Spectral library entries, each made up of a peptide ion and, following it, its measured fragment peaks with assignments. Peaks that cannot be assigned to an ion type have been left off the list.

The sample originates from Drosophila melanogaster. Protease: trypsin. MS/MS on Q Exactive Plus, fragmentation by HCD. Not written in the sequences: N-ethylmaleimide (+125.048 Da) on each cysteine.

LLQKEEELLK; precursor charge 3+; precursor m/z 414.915
86.097 / 100 [imm(L/I)]
101.071 / 3 [imm(Q)]
102.055 / 3 [imm(E)]
129.102 / 25 [y(1)-H2O]
130.086 / 12 [y(1)-NH3]
147.113 / 20 [y(1)]
199.181 / 29 [a(2)]
225.123 / 2 [int(EL-H2O)]
227.176 / 6 [b(2)]
242.150 / 6 [int(LQ)]
242.187 / 2 [y(2)-H2O]
243.134 / 2 [int(EL)]
260.197 / 5 [y(2)]
373.281 / 2 [y(3)]
436.243 / 2 [y(7)-NH3++]
444.757 / 4 [y(7)++]
499.780 / 29 [y(8)-H2O++]
500.273 / 35 [y(8)-NH3++]
502.324 / 2 [y(4)]
508.786 / 5 [y(8)++]
565.327 / 16 [y(9)++]
631.367 / 4 [y(5)]
742.396 / 3 [y(6)-H2O]
760.407 / 9 [y(6)]
852.447 / 2 [b(7)-H2O]
870.456 / 1 [b(7)]
888.504 / 11 [y(7)]
Confidence: almost certain, 99%